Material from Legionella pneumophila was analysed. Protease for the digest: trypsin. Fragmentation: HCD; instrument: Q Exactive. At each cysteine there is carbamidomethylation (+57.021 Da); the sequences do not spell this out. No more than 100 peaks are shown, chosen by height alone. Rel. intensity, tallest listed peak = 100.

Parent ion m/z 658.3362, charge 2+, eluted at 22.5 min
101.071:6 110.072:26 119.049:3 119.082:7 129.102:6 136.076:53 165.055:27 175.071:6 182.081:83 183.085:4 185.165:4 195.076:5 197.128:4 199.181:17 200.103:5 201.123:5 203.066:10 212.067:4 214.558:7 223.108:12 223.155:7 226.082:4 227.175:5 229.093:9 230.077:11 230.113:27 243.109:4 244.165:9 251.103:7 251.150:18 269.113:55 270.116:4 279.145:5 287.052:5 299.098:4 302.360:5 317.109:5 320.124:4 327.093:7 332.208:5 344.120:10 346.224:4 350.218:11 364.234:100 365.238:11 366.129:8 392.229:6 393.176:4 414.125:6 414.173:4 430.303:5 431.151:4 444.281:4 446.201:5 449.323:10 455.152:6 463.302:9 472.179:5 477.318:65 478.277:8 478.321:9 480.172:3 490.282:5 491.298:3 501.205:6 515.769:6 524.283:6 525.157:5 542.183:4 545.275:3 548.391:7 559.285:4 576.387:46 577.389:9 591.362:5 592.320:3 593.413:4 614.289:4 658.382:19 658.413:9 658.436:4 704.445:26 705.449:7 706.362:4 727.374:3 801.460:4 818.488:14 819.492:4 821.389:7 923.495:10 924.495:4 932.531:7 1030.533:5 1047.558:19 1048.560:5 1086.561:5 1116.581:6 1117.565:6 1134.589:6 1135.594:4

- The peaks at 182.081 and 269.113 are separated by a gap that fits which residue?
  Gap of 87.032 observed, consistent with residue mass 87.032 for serine (S).

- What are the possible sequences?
  IIHIVQNNDSY, probability 0.99

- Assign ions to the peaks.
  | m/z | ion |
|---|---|
| 182.081 | y1+ |
| 269.113 | y2+ |
| 227.175 | b2+ |
| 364.234 | b3+ |
| 477.318 | b4+ |
| 576.387 | b5+ |
| 704.445 | b6+ |
| 818.488 | b7+ |
| 932.531 | b8+ |
| 1047.558 | b9+ |
| 524.283 | b9++ |
| 1134.589 | b10+ |
| 251.103 | y2-H2O+ |
| 366.129 | y3-H2O+ |
| 480.172 | y4-H2O+ |
| 346.224 | b3-H2O+ |
| 801.460 | b7-NH3+ |
| 1030.533 | b9-NH3+ |
| 515.769 | b9-NH3++ |
| 1116.581 | b10-H2O+ |
| 1117.565 | b10-NH3+ |
| 559.285 | b10-NH3++ |
| 199.181 | a2+ |
| 449.323 | a4+ |
| 548.391 | a5+ |
| 175.071 | internal-DS-CO |
| 203.066 | internal-DS |
| 223.155 | internal-IH-CO |
| 229.093 | internal-NN |
| 230.077 | internal-ND |
| 243.109 | internal-QN |
| 251.150 | internal-IH |
| 299.098 | internal-NDS-H2O |
| 317.109 | internal-NDS |
| 344.120 | internal-NND |
| 350.218 | internal-HIV |
| 431.151 | internal-NNDS |
| 463.302 | internal-IHIV |
| 472.179 | internal-QNND |
| 478.277 | internal-HIVQ |
| 101.071 | immonium Q |
| 110.072 | immonium H |
| 136.076 | immonium Y |
| 183.085 | y1+ iso1 |
| 270.116 | y2+ iso1 |
| 365.238 | b3+ iso1 |
| 478.321 | b4+ iso1 |
| 577.389 | b5+ iso1 |
| 705.449 | b6+ iso1 |
| 819.492 | b7+ iso1 |
| 1048.560 | b9+ iso1 |
| 1135.594 | b10+ iso1 |

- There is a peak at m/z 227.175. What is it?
  m/z 227.175 is b2+: the first 2 residues (II), charge 1+.

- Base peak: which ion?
  m/z 364.234 = b3+; the first 3 residues (IIH), charge 1+.

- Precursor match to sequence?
  From the calculated m/z, 658.3357, an error of +0.8 ppm follows.

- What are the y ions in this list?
  y1 and y2.